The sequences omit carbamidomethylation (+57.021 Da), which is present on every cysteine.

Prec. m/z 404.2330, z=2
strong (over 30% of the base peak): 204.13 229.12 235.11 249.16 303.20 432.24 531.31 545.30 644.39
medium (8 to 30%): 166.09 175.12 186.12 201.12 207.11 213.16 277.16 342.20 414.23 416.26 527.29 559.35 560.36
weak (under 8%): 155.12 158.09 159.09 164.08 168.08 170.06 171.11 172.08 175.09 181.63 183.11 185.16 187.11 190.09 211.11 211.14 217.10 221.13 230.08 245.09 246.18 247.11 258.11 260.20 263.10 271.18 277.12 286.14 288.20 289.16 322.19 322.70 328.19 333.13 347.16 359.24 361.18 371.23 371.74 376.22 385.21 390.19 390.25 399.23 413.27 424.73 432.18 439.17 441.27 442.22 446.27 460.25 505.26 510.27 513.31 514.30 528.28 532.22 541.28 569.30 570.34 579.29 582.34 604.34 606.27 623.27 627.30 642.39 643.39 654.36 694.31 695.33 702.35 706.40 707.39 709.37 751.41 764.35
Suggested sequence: YLVEVGK, 0.99
PTMs: none | Monoisotopic mass: 806.4538 Da | Precursor mass error: -2.9 ppm | Explained intensity: 60% | Backbone bonds with an ion: 5 of 6 | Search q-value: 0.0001
Ions assigned: 249.16 a2; 531.31 y5; 303.20 y3; 204.13 y2; 644.39 y6; 432.24 y4; 229.12 int. VE; 414.23 y4-H2O; 277.16 b2; 342.20 int. LVE; 201.12 int. VE-CO; 186.12 y2-H2O; 213.16 int. LV; 185.16 int. LV-CO; 328.19 int. VEV; 385.21 int. VEVG; 187.11 y2-NH3; 441.27 int. LVEV; 286.14 int. EVG; 211.11 int. VE-H2O; 322.70 y6²⁺; 505.26 b4

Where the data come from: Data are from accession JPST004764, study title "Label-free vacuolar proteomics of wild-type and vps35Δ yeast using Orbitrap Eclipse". The origin of the sample is Saccharomyces cerevisiae. The peptides come from proteins digested with trypsin. Fragmentation: HCD; instrument: Orbitrap Eclipse.